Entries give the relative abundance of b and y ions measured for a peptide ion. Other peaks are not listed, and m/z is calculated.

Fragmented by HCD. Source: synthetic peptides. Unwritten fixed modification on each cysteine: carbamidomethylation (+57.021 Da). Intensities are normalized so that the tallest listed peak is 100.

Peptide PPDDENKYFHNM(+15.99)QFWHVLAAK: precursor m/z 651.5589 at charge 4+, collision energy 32
    147.113;100 <y1>
    218.150;47 <y2>
    289.187;50 <y3>
    310.140;17 <b3>
    319.703;36 <y6^2>
    402.271;65 <y4>
    412.742;15 <y7^2>
    425.167;22 <b4>
    453.198;9 <b11^3>
    480.209;12 <b8^2>
    499.919;9 <y12^3>
    501.340;55 <y5>
    544.896;18 <b13^3>
    553.743;13 <b9^2>
    554.209;12 <b5>
    622.273;30 <b10^2>
    623.824;11 <y10^2>
    638.398;74 <y6>
    645.994;12 <y15^3>
    679.294;21 <b11^2>
    701.632;59 <b16^3>
    734.655;27 <b17^3>
    749.375;32 <y12^2>
    765.365;14 <y18^3>
    772.349;19 <b18^3>
    796.029;16 <b19^3>
    796.347;54 <b7>
    816.841;21 <b13^2>
    824.478;44 <y7>
    836.058;62 <y20^3>
    890.375;36 <b14^2>
    904.440;21 <y14^2>
    983.415;23 <b15^2>

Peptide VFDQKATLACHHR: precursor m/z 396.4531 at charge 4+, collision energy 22
    156.593;1 <y2^2>
    175.119;3 <y1>
    225.122;1 <y3^2>
    247.144;4 <b2>
    298.817;1 <y7^3>
    305.137;2 <y4^2>
    309.666;1 <b5^2>
    312.178;3 <y2>
    340.656;2 <y5^2>
    362.171;4 <b3>
    365.194;1 <y9^3>
    397.198;3 <y6^2>
    407.880;10 <y10^3>
    446.223;39 <y11^3>
    447.722;5 <y7^2>
    449.237;3 <y3>
    483.240;10 <y8^2>
    490.230;1 <b4>
    495.246;100 <y12^3>
    547.288;8 <y9^2>
    609.267;3 <y4>
    611.317;2 <y10^2>
    668.831;3 <y11^2>
    680.305;2 <y5>
    793.389;1 <y6>

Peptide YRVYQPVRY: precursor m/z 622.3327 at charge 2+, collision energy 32
    182.081;3 <y1>
    320.172;6 <b2>
    338.182;2 <y2>
    355.685;4 <b5^2>
    404.211;2 <b6^2>
    419.240;1 <b3>
    531.796;10 <b8^2>
    534.303;10 <y4>
    540.801;100 <y8^2>
    582.303;2 <b4>
    662.362;4 <y5>
    710.362;18 <b5>
    825.425;11 <y6>
    906.483;6 <b7>
    924.494;17 <y7>

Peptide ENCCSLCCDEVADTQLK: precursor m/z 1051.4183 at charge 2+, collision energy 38
    147.113;21 <y1>
    244.093;18 <b2>
    260.197;49 <y2>
    388.255;20 <y3>
    404.123;34 <b3>
    489.303;100 <y4>
    604.330;58 <y5>
    651.186;4 <b5>
    675.367;93 <y6>
    764.270;5 <b6>
    774.436;32 <y7>
    903.478;27 <y8>
    1018.505;29 <y9>
    1178.536;34 <y10>
    1338.566;51 <y11>
    1451.651;12 <y12>
    1538.682;7 <y13>

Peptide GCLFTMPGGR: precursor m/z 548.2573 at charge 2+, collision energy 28
    175.119;6 <y1>
    218.059;88 <b2>
    289.162;3 <y3>
    331.143;46 <b3>
    386.215;76 <y4>
    439.731;2 <y8^2>
    478.212;5 <b4>
    517.255;34 <y5>
    519.747;4 <y9^2>
    579.260;4 <b5>
    618.303;95 <y6>
    765.371;100 <y7>
    878.455;53 <y8>

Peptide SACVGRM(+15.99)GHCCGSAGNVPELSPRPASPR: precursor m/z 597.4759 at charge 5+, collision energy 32
    159.076;2 <b2>
    175.119;2 <y1>
    319.107;2 <b3>
    390.727;2 <y7^2>
    402.891;20 <y11^3>
    434.243;3 <y8^2>
    435.914;1 <y12^3>
    490.785;16 <y9^2>
    527.294;2 <y5>
    555.307;13 <y10^2>
    566.726;1 <b10^2>
    593.238;1 <b17^3>
    603.833;100 <y11^2>
    653.367;2 <y12^2>
    671.319;1 <y19^3>
    675.252;1 <b12^2>
    718.768;3 <b13^2>
    754.286;3 <b14^2>
    782.797;7 <b15^2>
    835.355;1 <b8>
    839.819;28 <b16^2>
    889.353;2 <b17^2>
    972.414;2 <b9>

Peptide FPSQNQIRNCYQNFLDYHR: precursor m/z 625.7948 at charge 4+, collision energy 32
    175.119;37 <y1>
    245.128;16 <b2>
    295.638;11 <y4^2>
    312.178;9 <y2>
    352.180;8 <y5^2>
    475.241;47 <y3>
    543.278;7 <b9^2>
    590.268;100 <y4>
    623.293;31 <b10^2>
    702.321;10 <b6>
    703.352;78 <y5>
    704.825;10 <b11^2>
    768.854;24 <b12^2>
    785.035;7 <y18^3>
    815.405;7 <b7>
    825.876;42 <b13^2>
    850.421;23 <y6>
    899.926;6 <y13^2>
    964.464;26 <y7>
    1128.522;6 <y17^2>

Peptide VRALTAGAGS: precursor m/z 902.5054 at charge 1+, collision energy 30
    234.108;8 <y3>
    256.177;53 <b2>
    291.130;18 <y4>
    327.214;24 <b3>
    362.167;21 <y5>
    440.298;27 <b4>
    463.215;35 <y6>
    541.346;24 <b5>
    576.299;11 <y7>
    612.383;32 <b6>
    647.336;11 <y8>
    669.404;22 <b7>
    740.441;26 <b8>
    797.463;100 <b9>
    803.437;10 <y9>